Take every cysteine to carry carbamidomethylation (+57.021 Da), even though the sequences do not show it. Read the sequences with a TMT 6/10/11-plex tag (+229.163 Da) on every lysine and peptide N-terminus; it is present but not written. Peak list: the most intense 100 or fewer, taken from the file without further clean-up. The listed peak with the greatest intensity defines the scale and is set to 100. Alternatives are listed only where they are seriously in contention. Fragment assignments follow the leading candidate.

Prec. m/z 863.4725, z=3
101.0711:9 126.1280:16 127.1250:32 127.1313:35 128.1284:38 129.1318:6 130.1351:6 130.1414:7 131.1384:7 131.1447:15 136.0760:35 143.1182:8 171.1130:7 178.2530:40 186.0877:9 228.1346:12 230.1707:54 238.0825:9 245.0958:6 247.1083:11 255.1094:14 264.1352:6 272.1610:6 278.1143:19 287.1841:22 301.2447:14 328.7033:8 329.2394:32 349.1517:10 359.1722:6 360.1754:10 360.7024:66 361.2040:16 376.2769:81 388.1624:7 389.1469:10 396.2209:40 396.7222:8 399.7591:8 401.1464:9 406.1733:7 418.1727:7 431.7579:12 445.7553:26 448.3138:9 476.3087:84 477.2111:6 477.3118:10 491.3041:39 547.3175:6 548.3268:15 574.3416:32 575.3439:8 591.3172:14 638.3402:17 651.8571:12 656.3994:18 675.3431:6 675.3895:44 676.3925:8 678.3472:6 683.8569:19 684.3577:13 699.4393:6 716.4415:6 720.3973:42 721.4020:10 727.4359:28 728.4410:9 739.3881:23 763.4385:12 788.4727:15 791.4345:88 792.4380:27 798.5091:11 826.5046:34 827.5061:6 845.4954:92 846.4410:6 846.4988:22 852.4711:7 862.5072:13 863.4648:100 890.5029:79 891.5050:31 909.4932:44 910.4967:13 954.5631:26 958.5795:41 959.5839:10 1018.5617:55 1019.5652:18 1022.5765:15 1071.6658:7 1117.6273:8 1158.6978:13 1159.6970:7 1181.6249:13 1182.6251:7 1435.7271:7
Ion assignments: 376.2769 is y1, 491.3041 is y2, 638.3402 is y3, 739.3881 is y4, 852.4711 is y5, 909.4932 is y6, 1022.5765 is y7, 329.2394 is b1, 476.3087 is b2, 720.3973 is b4, 791.4345 is b5, 890.5029 is b6, 1018.5617 is b7, 1181.6249 is b8, 574.3416 is y3-CH4SO, 675.3895 is y4-CH4SO, 788.4727 is y5-CH4SO, 845.4954 is y6-CH4SO, 958.5795 is y7-CH4SO, 1071.6658 is y8-CH4SO, 1158.6978 is y9-CH4SO, 656.3994 is b4-CH4SO, 727.4359 is b5-CH4SO, 826.5046 is b6-CH4SO, 954.5631 is b7-CH4SO, 1117.6273 is b8-CH4SO, 1435.7271 is b11-H2O, 301.2447 is a1, 448.3138 is a2, 763.4385 is a5, 862.5072 is a6, 863.4648 is precursor³⁺, 143.1182 is internal AV-CO, 171.1130 is internal AV, 186.0877 is internal NA, 228.1346 is internal VQ, 245.0958 is internal PM[Oxidation], 272.1610 is internal ASL, 278.1143 is internal YN, 349.1517 is internal YNA, 406.1733 is internal QYN, 477.2111 is internal QYNA, 101.0711 is imm(Q), 136.0760 is imm(Y), 230.1707 is cleaved tag, 126.1280 is reporter ion, 127.1250 is reporter ion, 127.1313 is reporter ion, 128.1284 is reporter ion, 129.1318 is reporter ion, 130.1351 is reporter ion, 130.1414 is reporter ion, 131.1384 is reporter ion, 131.1447 is reporter ion, 477.3118 is b2 isotope, 575.3439 is y3-CH4SO isotope, 676.3925 is y4-CH4SO isotope, 721.4020 is b4 isotope, 728.4410 is b5-CH4SO isotope, 792.4380 is b5 isotope, 827.5061 is b6-CH4SO isotope, 846.4988 is y6-CH4SO isotope, 891.5050 is b6 isotope, 910.4967 is y6 isotope, 959.5839 is y7-CH4SO isotope, 1019.5652 is b7 isotope, 1159.6970 is y9-CH4SO isotope, 1182.6251 is b8 isotope
Plausible peptides: {"VFPM[Oxidation]AVQYNASLIGLTM[Oxidation]DK": 0.99}
PTMs: oxidation on M4 and oxidation on M17
Mass error: +6.2 ppm
Explained intensity: 79%
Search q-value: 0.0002
Measured neutral mass: 2587.396 Da
Residues whose order the peaks leave open: P3-M4, N9-L12

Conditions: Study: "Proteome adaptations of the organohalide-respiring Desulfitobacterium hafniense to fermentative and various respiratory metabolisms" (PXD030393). The sample was taken from Desulfitobacterium hafniense DCB-2. The sample: strain: DCB-2; material: cells; extract: OFF-Gel peptide fraction; fraction: 02. Enzyme used for proteolysis: trypsin. The peptide ions were fragmented by HCD; the mass spectrometer was Orbitrap Fusion Lumos.